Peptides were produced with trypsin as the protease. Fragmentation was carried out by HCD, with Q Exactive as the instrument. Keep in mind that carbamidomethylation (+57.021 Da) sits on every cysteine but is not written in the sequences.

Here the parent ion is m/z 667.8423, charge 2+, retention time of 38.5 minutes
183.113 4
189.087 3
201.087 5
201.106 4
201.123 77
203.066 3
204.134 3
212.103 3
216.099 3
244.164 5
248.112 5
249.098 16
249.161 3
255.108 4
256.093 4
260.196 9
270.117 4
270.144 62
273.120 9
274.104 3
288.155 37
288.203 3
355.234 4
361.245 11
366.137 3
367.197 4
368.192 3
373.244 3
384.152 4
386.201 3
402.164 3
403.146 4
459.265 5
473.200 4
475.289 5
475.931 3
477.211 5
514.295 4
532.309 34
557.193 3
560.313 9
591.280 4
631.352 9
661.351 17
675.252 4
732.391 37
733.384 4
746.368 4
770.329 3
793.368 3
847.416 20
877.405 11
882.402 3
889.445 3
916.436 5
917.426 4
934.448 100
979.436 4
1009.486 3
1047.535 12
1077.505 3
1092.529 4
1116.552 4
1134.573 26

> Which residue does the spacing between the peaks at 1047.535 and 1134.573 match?
For a gap of 87.038, the match is serine (S), with residue mass 87.032.

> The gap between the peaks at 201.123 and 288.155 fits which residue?
The spacing of 87.032 matches serine (S), whose residue mass is 87.032.

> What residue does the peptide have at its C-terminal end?
Lysine (K).

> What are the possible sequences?
1. SLSISDAEGNTLK (confident, 99%)

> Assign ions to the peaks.
b2-18 183.113
int AE 201.087
b2 201.123
int SD 203.066
int NT 216.099
int GNT-18 255.108
int SDA-18 256.093
y2 260.196
b3-18 270.144
int GNT 273.120
int SDA 274.104
b3 288.155
y3 361.245
int GNTL 386.201
int EGNT 402.164
int SDAE 403.146
y4 475.289
y5-18 514.295
y5 532.309
y6 661.351
y7 732.391
y8 847.416
y9-18 916.436
y9-17 917.426
y9 934.448
y10 1047.535
y11-18 1116.552
y11 1134.573